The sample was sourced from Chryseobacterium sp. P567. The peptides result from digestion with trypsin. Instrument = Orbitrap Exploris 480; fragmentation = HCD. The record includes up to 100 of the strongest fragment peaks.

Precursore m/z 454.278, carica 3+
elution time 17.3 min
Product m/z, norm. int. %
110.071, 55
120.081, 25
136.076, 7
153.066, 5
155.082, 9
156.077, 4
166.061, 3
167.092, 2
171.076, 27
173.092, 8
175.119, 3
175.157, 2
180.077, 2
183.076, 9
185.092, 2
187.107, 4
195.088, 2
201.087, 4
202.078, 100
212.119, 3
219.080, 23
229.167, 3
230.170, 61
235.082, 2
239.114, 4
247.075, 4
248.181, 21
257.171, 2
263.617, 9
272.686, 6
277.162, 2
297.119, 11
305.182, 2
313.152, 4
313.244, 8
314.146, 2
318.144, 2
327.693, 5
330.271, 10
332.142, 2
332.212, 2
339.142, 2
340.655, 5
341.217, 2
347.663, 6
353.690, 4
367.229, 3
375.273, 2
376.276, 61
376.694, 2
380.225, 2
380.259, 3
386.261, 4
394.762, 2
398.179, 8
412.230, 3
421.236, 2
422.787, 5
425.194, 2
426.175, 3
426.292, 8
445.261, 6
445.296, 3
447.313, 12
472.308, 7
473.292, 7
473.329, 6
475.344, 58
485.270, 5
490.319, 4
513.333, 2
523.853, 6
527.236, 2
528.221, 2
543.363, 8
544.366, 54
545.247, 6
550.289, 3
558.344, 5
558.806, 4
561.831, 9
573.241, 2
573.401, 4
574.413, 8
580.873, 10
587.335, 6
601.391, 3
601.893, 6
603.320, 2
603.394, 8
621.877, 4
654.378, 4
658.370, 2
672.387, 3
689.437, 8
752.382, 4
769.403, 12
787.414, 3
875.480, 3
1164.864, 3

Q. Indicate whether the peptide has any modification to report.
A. Reportable modification: yes; a TMT 6/10/11-plex tag on K4 and a TMT 6/10/11-plex tag on K8.

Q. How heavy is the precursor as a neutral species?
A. Taking the proton mass 1.00728 off the m/z and then multiplying by 3 gives 1359.812 Da.

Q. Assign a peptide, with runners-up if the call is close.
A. EANK(+229.16)DVVK(+229.16) [confident, 99%]

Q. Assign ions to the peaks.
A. 173.092 -> a2 | 183.076 -> b2-H2O | 201.087 -> b2 | 230.170 -> intact tag | 297.119 -> b3-H2O | 327.693 -> b4-H2O 2+ | 376.276 -> y1 | 475.344 -> y2 | 523.853 -> y5 2+ | 574.413 -> y3 | 580.873 -> y6 2+ | 587.335 -> int(NK(+229.16)D) | 654.378 -> b4-H2O | 658.370 -> int(ANK(+229.16)D) | 672.387 -> b4 | 689.437 -> y4 | 769.403 -> b5-H2O | 787.414 -> b5

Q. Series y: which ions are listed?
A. y1, y2, y3, y4, y5 and y6.